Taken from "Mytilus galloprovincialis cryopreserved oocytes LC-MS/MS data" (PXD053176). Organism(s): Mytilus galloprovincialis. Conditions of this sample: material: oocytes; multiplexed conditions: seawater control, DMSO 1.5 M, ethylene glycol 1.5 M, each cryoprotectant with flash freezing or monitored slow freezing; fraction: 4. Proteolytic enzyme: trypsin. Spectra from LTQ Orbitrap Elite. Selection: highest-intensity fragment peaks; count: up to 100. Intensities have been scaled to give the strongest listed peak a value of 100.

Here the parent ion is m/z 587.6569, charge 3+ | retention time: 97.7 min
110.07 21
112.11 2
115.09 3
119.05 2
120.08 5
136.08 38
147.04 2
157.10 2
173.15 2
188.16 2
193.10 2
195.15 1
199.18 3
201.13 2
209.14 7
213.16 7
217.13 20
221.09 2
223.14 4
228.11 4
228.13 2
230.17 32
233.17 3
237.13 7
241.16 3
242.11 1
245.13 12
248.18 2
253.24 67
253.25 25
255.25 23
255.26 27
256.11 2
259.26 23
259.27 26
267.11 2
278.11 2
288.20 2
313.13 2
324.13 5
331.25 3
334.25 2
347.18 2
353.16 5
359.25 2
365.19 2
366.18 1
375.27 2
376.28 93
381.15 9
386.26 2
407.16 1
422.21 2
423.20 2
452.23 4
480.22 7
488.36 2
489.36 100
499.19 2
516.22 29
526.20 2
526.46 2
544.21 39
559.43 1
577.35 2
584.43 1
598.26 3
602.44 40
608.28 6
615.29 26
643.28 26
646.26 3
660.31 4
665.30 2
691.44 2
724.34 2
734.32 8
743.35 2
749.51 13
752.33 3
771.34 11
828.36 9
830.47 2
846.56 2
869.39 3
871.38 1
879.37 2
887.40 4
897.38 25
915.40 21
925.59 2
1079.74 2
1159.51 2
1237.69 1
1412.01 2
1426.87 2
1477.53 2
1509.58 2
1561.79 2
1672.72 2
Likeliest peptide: YGGEHVQGSPFIIK(+229.16)
Certainty: 99%
Competing matches: nothing close
Formula: C79[13C]4H126N19[15N]O22 | Error: +1.6 ppm | Share of listed intensity explained: 65% | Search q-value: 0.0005 | From protein: Filamin (MGAL_10B000650, A0A8B6DL76) | Position in protein: 1906-1919 | Protein's organism: Mytilus galloprovincialis | Precursor neutral mass: 1759.949 Da
What each peak is: 489.36 is y2, 376.28 is y1, 602.44 is y3, 544.21 is b5, 136.08 is immonium Y, 230.17 is intact tag, 516.22 is a5, 615.29 is a6, 643.28 is b6, 897.38 is b9-H2O, 110.07 is immonium H, 915.40 is b9, 217.13 is internal-PF-CO, 749.51 is y4, 245.13 is internal-PF, 771.34 is b7, 381.15 is internal-GGEH, 828.36 is b8, 209.14 is internal-HV-CO, 237.13 is internal-HV, 324.13 is internal-GEH, 120.08 is immonium F, 887.40 is a9, 221.09 is b2, 1159.51 is b11, 423.20 is internal-GEHV, 846.56 is y5, 267.11 is internal-EH, 359.25 is y1-NH3, 365.19 is internal-HVQ, 278.11 is b3, 193.10 is a2, 228.13 is internal-VQ, 526.20 is b5-H2O, 422.21 is internal-HVQG, 743.35 is a7, 242.11 is internal-GSP, 584.43 is y3-H2O, 366.18 is internal-EHV, 407.16 is b4